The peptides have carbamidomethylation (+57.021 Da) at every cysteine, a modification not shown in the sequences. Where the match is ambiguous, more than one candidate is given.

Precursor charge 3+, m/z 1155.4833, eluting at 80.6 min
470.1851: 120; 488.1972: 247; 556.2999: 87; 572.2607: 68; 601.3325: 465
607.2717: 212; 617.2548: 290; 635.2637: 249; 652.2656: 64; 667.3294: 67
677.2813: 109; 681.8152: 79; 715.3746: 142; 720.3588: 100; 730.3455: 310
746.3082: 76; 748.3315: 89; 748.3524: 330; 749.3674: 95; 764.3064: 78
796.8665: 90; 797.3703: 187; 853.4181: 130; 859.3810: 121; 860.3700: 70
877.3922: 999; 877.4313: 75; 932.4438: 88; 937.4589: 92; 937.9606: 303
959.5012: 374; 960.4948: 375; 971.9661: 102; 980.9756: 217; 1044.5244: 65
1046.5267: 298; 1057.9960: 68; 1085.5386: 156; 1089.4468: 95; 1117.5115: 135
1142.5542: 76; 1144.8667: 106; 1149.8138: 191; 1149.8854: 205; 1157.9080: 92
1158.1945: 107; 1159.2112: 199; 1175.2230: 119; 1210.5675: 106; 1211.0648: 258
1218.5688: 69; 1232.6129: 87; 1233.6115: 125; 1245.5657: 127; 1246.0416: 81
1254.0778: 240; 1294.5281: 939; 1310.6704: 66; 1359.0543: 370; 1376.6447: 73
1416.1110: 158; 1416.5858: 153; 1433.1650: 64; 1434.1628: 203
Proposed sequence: SLGDDFIEPPSVMSAVGNDDDDDDGTEDFHPR (tentative)
Measured neutral mass: 3463.428 Da
Explained peaks: 470.1851 is b5-H2O+; 488.1972 is b5+; 556.2999 is y4+; 607.2717 is a6+; 617.2548 is b6-H2O+; 635.2637 is b6+; 652.2656 is y11++; 720.3588 is a7+; 730.3455 is b7-H2O+; 748.3524 is b7+; 859.3810 is b8-H2O+; 877.3922 is b8+; 1149.8138 is p-NH3+++; 1294.5281 is y24++; 1359.0543 is y25++
Likely also present: KVDADGSGSITSNELQSALSNGTWSPFNPETVR/3 at m/z 1155.56, with 601.3325 is y5+; 715.3746 is y6+; 959.5012 is y8+; 1046.5267 is y9+; 1232.6129 is y10+

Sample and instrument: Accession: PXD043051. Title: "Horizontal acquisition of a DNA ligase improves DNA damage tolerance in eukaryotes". The specimen is from Adineta vaga. Experimental condition: material: whole animal soluble protein extract. Digestion protease: trypsin. MS/MS acquired on timsTOF Pro.